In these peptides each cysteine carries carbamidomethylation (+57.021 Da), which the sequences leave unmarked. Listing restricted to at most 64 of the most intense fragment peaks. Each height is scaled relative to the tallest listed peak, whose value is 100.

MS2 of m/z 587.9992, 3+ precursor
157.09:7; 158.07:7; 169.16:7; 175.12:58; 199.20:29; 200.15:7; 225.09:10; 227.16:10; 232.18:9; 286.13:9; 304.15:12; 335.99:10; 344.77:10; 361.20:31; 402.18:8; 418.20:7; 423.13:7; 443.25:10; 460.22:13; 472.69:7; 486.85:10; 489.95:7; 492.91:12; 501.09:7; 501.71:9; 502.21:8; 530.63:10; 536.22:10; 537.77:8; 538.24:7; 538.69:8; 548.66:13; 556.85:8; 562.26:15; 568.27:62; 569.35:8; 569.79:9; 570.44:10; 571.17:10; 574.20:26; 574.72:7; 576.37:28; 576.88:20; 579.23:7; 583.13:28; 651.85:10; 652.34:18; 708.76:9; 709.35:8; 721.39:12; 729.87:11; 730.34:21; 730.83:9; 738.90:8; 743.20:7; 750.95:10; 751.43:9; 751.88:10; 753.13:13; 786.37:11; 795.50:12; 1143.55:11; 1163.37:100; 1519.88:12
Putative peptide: LLSHRPVRDIDRER
How sure: 90%
Modified residues: none
Elemental formula: C74H128N28O22
Mass error: -0.0 ppm
Matched intensity: 25%
Cleavages seen: 5 of 13
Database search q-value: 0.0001
Source protein: Bifunctional chorismate mutase/prephenate dehydratase (pheA, P0A9J9)
Residues: 40-53
Measured neutral mass: 1760.976 Da
Residues whose order the peaks leave open: S3-D9, I10-D11
Matched peaks: 175.12: y1, 199.20: a2, 730.34: b12++, 652.34: b11++, 460.22: y3, 721.39: b12-NH3++ or b12-H2O++, 304.15: y2, 786.37: y6-NH3 or b7-NH3, 344.77: y5++, 443.25: y3-NH3, 227.16: b2, 286.13: a3 or y2-H2O, 537.77: b9++, 157.09: y1-H2O

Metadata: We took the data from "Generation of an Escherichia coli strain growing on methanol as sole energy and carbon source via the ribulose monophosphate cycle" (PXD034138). Origin (species): Escherichia coli. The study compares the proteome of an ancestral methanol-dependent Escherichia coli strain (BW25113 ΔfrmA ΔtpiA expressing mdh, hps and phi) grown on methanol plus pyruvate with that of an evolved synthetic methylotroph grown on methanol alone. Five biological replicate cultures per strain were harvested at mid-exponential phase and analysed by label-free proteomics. Recorded for this sample: material: cells. For digestion, trypsin was used. Instrument for these spectra: Orbitrap Fusion Lumos. Low-resolution MS/MS; allow 0.5 m/z on fragment masses.